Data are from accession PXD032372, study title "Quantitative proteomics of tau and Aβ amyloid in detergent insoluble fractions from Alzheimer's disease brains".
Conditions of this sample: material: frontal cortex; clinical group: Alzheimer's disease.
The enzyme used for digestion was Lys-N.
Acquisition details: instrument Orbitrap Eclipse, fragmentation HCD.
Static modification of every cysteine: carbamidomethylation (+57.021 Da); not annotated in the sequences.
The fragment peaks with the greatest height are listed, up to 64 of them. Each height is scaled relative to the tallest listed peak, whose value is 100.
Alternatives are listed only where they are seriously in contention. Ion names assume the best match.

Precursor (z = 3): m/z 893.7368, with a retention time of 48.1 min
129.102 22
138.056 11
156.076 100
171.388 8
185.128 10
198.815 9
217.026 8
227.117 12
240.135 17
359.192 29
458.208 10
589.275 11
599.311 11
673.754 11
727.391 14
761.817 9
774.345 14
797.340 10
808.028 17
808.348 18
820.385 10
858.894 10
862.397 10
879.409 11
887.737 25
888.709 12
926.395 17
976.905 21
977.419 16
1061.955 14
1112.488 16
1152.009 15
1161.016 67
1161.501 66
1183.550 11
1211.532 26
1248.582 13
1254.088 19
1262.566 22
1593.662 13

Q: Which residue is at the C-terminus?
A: The residue is histidine (H).

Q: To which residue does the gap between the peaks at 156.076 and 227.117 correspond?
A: The two peaks differ by 71.041; this matches alanine (A), residue mass 71.037.

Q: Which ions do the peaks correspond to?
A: 156.076 is y1 +H | 227.117 is y2 +A | 458.208 is y5 +GSS | 761.817 is y14 2+ | 1593.662 is y15 +A | 797.340 is y15 2+ | 926.395 is y17 2+ +EE | 976.905 is y18 2+ +T | 1061.955 is y20 2+ +GL | 1112.488 is y21 2+ +T | 1161.016 is y22 2+ +P | 774.345 is y22 3+ | 1211.532 is y23 2+ +T | 808.028 is y23 3+ | 359.192 is b3 +KET | 727.391 is b7 | 1183.550 is b22 2+ | 1262.566 is b24 2+ +SA | 1152.009 is y22-H2O 2+ | 240.135 is b2-H2O | 808.348 is b15-NH3 2+ | 887.737 is precursor-H2O 3+

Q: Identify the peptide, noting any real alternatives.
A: KETPTGLTEEAACDEGQRTFGSSAH (confidence 99%)